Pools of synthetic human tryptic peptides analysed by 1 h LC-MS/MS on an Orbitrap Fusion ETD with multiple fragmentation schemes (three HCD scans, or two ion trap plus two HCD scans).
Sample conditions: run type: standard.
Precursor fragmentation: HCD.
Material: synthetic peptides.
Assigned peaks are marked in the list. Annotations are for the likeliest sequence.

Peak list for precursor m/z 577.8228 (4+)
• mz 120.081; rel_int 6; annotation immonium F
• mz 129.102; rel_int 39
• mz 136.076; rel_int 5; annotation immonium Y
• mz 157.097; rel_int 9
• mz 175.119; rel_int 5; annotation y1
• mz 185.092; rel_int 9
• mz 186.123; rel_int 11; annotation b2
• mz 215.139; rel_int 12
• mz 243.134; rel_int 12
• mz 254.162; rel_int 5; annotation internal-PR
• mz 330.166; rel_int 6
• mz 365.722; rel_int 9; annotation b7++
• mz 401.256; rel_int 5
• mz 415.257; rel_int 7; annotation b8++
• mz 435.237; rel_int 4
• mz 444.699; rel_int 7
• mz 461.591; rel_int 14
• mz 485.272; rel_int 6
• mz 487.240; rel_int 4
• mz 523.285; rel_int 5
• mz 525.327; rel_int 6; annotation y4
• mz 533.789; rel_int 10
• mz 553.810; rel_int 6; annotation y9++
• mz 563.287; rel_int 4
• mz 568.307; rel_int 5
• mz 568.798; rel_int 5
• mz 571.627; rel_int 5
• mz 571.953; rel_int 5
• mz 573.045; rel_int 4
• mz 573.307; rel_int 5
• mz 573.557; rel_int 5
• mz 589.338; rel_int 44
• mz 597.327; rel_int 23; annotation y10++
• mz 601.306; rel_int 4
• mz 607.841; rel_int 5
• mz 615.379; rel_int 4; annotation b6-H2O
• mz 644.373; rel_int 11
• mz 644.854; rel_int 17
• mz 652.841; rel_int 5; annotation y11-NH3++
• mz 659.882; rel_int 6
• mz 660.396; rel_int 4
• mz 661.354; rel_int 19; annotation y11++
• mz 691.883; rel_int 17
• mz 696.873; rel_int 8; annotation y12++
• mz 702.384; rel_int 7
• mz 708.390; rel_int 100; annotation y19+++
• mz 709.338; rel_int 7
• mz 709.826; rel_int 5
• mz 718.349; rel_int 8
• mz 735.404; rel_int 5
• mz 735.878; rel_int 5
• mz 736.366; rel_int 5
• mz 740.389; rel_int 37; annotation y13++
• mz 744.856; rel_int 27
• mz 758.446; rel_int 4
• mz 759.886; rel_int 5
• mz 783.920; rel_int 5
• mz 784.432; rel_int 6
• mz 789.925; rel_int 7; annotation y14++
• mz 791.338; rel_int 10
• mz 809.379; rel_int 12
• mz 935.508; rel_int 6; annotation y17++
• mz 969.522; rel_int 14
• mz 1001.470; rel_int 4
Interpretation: GKPRPPPVSAQSAFSYIPPRR (99%)
Formula: C105H166N32O27
Calculated mass: 2307.2600 Da
Order taken from the database: G1-K2, P3-R4, A13-I17, P18-R20